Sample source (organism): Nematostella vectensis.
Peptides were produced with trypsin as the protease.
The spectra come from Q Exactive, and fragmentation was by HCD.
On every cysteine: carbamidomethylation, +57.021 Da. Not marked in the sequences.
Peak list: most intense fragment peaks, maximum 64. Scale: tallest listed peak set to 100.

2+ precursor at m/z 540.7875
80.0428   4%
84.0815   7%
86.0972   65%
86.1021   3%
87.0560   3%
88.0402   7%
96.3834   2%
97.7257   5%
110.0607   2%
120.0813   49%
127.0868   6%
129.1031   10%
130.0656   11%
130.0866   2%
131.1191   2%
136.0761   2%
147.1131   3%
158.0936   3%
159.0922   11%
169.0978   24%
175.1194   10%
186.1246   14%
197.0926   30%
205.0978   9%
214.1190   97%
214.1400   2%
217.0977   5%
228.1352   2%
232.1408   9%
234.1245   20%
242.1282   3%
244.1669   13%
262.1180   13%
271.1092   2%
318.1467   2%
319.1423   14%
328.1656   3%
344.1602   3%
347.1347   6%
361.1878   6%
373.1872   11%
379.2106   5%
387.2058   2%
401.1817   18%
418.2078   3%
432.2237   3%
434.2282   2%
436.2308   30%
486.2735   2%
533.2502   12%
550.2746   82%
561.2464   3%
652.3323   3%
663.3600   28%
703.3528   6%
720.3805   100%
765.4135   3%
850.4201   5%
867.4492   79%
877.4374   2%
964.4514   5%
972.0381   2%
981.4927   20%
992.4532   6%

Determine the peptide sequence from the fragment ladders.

The 2+ precursor at m/z 540.7875 corresponds to a neutral mass of 1079.560 Da.

y-ion series, C-terminus onward, starting at 19.018 (water plus a proton):
y1 175.1194: +156.1016 = R
y2 232.1408: +57.0214 = G
y3 379.2106: +147.0698 = F
y4 436.2308: +57.0202 = G
y5 550.2746: +114.0438 = N
y6 663.3600: +113.0854 = L/I
y7 720.3805: +57.0205 = G
y8 867.4492: +147.0687 = F
y9 981.4927: +114.0435 = N
From the last y ion to the intact peptide (MH+): 99.08 = V

b series | from N-terminus | start H+ (1.007):
b2 214.1190: +213.1117 = perhaps G + R, or N + V (order unknown)
b3 361.1878: +147.0688 = F
b4 418.2078: +57.0200 = G

Calculated mass 1079.551 Da; matched peptide VNFGINGFGR. Caveat: nothing in these steps tells L from I.

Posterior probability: 99%
Peak identities: 86.0972 -> L/I immonium | 87.0560 -> N immonium | 120.0813 -> F immonium | 158.0936 -> y1-NH3 | 175.1194 -> y1 | 186.1246 -> a2 | 197.0926 -> b2-NH3 | 205.0978 -> FG internal | 214.1190 -> b2 | 228.1352 -> IN internal | 232.1408 -> y2 | 234.1245 -> NF-CO internal | 262.1180 -> NF internal | 319.1423 -> NFG internal | 344.1602 -> b3-NH3 | 361.1878 -> b3 | 379.2106 -> y3 | 401.1817 -> b4-NH3 | 418.2078 -> b4 | 432.2237 -> NFGI internal | 434.2282 -> y8 2+ | 436.2308 -> y4 | 533.2502 -> y5-NH3 | 550.2746 -> y5 | 663.3600 -> y6 | 703.3528 -> y7-NH3 | 720.3805 -> y7 | 850.4201 -> y8-NH3 | 867.4492 -> y8 | 981.4927 -> y9